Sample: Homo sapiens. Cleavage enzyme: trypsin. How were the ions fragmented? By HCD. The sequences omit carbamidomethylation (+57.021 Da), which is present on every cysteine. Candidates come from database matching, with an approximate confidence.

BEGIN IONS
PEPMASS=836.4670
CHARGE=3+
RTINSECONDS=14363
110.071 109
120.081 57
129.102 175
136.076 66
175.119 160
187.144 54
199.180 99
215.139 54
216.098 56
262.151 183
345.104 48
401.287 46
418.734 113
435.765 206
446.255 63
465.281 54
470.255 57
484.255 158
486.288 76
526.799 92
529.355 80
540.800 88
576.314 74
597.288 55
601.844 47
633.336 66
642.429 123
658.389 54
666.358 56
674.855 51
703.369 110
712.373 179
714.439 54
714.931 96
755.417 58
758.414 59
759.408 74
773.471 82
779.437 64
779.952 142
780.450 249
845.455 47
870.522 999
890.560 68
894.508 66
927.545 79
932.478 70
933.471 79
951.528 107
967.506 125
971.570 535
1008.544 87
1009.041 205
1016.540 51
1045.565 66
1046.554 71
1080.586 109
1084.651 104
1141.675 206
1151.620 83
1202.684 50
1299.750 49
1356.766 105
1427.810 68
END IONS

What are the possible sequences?
1. KTLADHLGMIAGGTGITPMLQLIR [99%]

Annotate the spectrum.
y7	870.522
y8	971.570
y10	1141.675
y7²⁺	435.765
b15²⁺	712.373
y1	175.119
b9²⁺	484.255
b9	967.506
y5	642.429
b8²⁺	418.734
b15-H2O²⁺	703.369
b10	1080.586
H immonium	110.071
y13	1356.766
y9	1084.651
b10²⁺	540.800
b11	1151.620
y6	773.471
y8²⁺	486.288
b11²⁺	576.314
y14	1427.810
b13²⁺	633.336
b7	779.437
GGT internal	216.098
b6	666.358
TL-CO internal	187.144
TL internal	215.139
b14-H2O²⁺	674.855
y12	1299.750
y3	401.287

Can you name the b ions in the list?
b6, b7, b8, b9, b10, b11, b13 and b15.

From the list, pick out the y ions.
y1, y3, y5, y6, y7, y8, y9, y10, y12, y13 and y14.

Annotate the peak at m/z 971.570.
For m/z 971.570, the assignment is y8: the last 8 residues (TPMLQLIR), charge 1+.

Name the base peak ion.
m/z 870.522 is due to y7, that is, the last 7 residues (PMLQLIR), charge 1+.